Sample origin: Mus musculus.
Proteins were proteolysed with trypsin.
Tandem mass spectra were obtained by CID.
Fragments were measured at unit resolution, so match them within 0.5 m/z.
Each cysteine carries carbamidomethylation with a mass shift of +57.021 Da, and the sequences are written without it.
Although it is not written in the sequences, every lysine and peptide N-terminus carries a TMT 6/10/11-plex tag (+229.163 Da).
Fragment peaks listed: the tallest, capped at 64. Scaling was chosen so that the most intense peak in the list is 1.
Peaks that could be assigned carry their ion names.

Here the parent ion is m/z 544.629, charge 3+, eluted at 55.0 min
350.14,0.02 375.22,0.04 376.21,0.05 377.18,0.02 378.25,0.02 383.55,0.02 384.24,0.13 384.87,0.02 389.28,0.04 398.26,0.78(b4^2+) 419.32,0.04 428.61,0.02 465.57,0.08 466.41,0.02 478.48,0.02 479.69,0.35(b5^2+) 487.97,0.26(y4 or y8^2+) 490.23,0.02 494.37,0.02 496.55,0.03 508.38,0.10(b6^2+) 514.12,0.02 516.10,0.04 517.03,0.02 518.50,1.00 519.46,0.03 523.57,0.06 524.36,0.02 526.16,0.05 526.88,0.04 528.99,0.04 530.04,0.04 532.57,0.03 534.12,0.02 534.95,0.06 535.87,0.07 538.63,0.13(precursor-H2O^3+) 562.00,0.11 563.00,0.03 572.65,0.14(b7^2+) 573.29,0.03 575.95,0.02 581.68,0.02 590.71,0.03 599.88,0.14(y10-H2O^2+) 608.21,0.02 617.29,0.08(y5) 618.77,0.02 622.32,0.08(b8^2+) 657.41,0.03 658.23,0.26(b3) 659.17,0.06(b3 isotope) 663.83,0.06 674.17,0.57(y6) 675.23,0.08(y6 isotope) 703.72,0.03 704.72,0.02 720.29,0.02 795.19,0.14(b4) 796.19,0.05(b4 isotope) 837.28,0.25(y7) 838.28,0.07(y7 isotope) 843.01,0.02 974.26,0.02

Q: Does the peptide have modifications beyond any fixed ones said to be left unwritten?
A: Nope.

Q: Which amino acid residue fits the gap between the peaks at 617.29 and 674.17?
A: Gap 56.88: glycine (G), residue mass 57.02.

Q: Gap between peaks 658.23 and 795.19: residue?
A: That is a gap of 136.96, so it matches histidine (H) (residue mass 137.06).

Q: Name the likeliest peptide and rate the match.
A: WIEHYGEVTLR (firm, 99%)

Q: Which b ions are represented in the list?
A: b3, b4, b5, b6, b7 and b8.

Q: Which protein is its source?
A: Oxysterol-binding protein-related protein 6 (Osbpl6, Q8BXR9), residues 767 to 777.

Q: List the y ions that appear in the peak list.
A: y5, y6 and y7.